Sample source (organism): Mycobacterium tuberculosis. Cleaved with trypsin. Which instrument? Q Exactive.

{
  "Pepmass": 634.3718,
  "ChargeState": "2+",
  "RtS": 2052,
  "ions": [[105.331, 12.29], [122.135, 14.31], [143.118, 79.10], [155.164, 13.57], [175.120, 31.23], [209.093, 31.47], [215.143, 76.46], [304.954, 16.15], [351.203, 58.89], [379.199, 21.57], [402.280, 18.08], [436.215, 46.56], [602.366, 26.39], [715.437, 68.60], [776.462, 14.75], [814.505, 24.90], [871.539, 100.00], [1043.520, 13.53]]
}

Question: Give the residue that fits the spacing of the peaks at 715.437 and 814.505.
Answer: They sit 99.068 apart, and that matches valine (V) (residue mass 99.068).

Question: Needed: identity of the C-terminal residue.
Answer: R, arginine.

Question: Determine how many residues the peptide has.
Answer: 12 amino acid residues.

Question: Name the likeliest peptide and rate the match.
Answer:
#1 EPGIGVIAEVKR (confidence 0.99)

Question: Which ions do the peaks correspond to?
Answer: 175.120 y1 +R, 402.280 y3 +VK, 602.366 y5 +AE, 715.437 y6 +I, 814.505 y7 +V, 871.539 y8 +G, 209.093 b2-H2O, 379.199 b4-H2O, 436.215 b5-H2O

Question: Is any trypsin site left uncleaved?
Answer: Missed after K11; count 1.